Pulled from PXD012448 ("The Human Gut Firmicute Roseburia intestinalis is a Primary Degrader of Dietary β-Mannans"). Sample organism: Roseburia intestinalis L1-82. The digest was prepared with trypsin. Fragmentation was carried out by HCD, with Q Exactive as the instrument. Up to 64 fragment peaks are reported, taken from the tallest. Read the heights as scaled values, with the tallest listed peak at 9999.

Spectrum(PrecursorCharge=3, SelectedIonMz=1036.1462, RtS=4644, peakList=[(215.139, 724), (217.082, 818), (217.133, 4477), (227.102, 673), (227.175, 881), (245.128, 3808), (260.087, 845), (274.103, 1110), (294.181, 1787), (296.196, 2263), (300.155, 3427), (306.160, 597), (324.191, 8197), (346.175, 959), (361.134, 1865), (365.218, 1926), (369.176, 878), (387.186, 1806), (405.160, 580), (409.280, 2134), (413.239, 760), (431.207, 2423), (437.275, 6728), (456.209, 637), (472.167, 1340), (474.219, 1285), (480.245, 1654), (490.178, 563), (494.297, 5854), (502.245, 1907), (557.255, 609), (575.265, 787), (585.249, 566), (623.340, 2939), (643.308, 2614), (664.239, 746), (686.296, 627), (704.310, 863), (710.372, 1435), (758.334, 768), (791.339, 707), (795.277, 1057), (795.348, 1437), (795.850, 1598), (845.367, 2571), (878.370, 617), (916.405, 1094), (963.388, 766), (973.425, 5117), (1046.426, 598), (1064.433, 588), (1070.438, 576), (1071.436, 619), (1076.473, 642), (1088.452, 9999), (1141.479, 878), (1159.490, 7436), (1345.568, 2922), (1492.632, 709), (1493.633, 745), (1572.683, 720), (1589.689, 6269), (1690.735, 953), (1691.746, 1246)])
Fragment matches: y10 at 1088.452; b3-NH3 at 324.191; y11 at 1159.490; b4-NH3 at 437.275; y14 at 1589.689; b5-NH3 at 494.297; y9 at 973.425; int PF-CO at 217.133; int PF at 245.128; int LGE at 300.155; b6-NH3 at 623.340; y12 at 1345.568; y5 at 643.308; y7 at 845.367; int PFW at 431.207; y3 at 365.218; int PFWA at 502.245; int GESS at 361.134; int LGES at 387.186; y2 at 294.181; y4 at 480.245; y14++ iso1 at 795.850; y14++ at 795.348; b7-NH3 at 710.372; y15 iso1 at 1691.746; int GES at 274.103; y8 at 916.405; int TPF at 346.175; y15 at 1690.735; int IL at 227.175; y11-H2O at 1141.479; int SGD at 260.087; int ES at 217.082; y6 at 758.334; int ILGE at 413.239; y13 iso1 at 1493.633; int IT at 215.139; y13 at 1492.632; y10-H2O iso1 at 1071.436; int SSET at 405.160; y10-H2O at 1070.438
ID: QVILGESSETSGDITPFWAN[Deamidated]GASDYDAFK, 99%
Elemental formula: C138H200N32O50; Calculated monoisotopic mass: 3105.4091 Da; Explained intensity: 84%; Backbone bonds with an ion: 14 of 28; Protein match: ABC transporter, substrate-binding protein, family 5 (RIL182_03276, C7G7D7); Organism: Roseburia intestinalis; Observed mass: 3105.417 Da; Stretches of unproven order: Q1-I14, F28-K29